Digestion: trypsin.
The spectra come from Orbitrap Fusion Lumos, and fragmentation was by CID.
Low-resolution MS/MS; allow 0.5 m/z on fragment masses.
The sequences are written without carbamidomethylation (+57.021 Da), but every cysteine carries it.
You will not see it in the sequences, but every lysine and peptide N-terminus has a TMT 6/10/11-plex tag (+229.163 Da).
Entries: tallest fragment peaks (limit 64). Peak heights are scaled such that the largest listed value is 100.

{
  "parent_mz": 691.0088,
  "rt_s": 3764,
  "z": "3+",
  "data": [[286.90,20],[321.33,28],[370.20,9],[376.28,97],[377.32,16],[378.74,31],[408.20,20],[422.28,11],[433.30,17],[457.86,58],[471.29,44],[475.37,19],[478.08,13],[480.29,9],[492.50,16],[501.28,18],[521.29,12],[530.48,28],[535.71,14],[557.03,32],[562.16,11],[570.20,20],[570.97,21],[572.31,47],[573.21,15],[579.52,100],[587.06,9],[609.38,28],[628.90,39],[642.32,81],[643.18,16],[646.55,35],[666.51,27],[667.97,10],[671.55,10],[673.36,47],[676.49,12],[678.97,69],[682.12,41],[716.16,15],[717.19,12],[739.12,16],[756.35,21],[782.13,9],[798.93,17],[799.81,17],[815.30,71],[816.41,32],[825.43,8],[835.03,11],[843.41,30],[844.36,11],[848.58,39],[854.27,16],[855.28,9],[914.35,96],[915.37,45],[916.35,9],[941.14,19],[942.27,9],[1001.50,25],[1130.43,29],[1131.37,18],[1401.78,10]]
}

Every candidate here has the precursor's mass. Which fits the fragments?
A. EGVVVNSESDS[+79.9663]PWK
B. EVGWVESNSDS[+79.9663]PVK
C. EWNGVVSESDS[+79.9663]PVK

Candidate C. Looking at matched b and y ions, we get 7 for A, 11 for B and 17 for C.

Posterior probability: 0.99
Explained peaks: y3^2 at 286.90; y4^2 at 370.20; y1 at 376.28; y1 isotope at 377.32; y5-H3PO4^2 at 378.74; y6-H3PO4^2 at 422.28; b6^2 at 457.86; y6^2 at 471.29; y2 at 475.37; b7^2 at 501.28; y8-H3PO4^2 at 530.48; y7^2 at 535.71; b8-H2O^2 at 557.03; y3 at 572.31; y3 isotope at 573.21; y8^2 at 579.52; b9^2 at 609.38; y9^2 at 628.90; b4 at 716.16; y4 at 739.12; y5-H3PO4 at 756.35; b12^2 at 798.93; b5 at 815.30; b5 isotope at 816.41; y6-H3PO4 at 843.41; y6-H3PO4 isotope at 844.36; b13^2 at 848.58; y5 at 854.27; y5 isotope at 855.28; b6 at 914.35; b6 isotope at 915.37; y6 at 941.14; y6 isotope at 942.27; b7 at 1001.50; b8 at 1130.43; b8 isotope at 1131.37